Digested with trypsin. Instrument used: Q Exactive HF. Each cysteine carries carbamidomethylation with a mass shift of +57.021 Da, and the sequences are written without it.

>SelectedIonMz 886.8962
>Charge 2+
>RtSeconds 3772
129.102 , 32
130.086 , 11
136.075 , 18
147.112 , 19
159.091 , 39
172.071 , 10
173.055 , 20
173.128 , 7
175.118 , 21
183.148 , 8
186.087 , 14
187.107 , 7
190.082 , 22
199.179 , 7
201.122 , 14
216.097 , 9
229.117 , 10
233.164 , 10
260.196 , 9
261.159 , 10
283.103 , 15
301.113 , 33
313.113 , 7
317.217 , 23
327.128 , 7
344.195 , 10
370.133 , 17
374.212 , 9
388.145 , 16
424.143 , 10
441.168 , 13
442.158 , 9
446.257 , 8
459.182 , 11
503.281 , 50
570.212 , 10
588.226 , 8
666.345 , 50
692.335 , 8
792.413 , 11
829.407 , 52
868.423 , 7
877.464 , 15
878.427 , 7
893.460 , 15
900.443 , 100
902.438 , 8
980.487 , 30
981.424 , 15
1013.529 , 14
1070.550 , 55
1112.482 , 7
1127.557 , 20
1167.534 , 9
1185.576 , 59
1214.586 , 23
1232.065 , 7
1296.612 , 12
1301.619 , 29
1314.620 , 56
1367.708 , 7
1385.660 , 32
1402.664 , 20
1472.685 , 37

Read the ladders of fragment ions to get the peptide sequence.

The precursor's neutral mass is 1771.778 Da, given m/z 886.8962 and charge 2+.

y-ion ladder, read starting at the C-terminus, from H2O plus a proton (19.018):
y1 147.112: +128.094 = K
y2 260.196: +113.084 = L/I
y3 317.217: +57.021 = G
y4 446.257: +129.040 = E
y5 503.281: +57.024 = G
y6 666.345: +163.064 = Y
y7 829.407: +163.062 = Y
y8 900.443: +71.036 = A
y9 1013.529: +113.086 = L/I
y10 1070.550: +57.021 = G
y11 1185.576: +115.026 = D
y12 1314.620: +129.044 = E
y13 1385.660: +71.040 = A
y14 1472.685: +87.025 = S
Between the last y ion and the whole peptide (MH+): 300.10 = an open gap

b fragments, read from the N-terminus, starting with one proton (1.007):
b2 173.055: +172.048 = a gap that fits D + G (order open)
b3 301.113: +128.058 = Q
b4 388.145: +87.032 = S
b5 459.182: +71.037 = A
b6 588.226: +129.044 = E

That gives (172.048 Da)QSAEDGLAYYGEGLK; these steps do not settle the rest. L is written for L/I.

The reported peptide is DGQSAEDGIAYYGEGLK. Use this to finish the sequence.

DG accounts for the 172.048 gap (calc. 172.048).
Its calculated mass is 1771.790 Da, and the precursor gives 1771.778.

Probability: 90%
Fragment annotation: 147.112 = y1, 260.196 = y2, 317.217 = y3, 446.257 = y4, 503.281 = y5, 666.345 = y6, 829.407 = y7, 900.443 = y8, 1013.529 = y9, 1070.550 = y10, 1185.576 = y11, 1314.620 = y12, 1385.660 = y13, 1472.685 = y14, 173.055 = b2, 301.113 = b3, 388.145 = b4, 459.182 = b5, 588.226 = b6, 129.102 = y1-H2O, 130.086 = y1-NH3, 1296.612 = y12-H2O, 283.103 = b3-H2O, 370.133 = b4-H2O, 441.168 = b5-H2O, 442.158 = b5-NH3, 570.212 = b6-H2O, 186.087 = int(GQ), 216.097 = int(QS), 136.075 = Imm-Y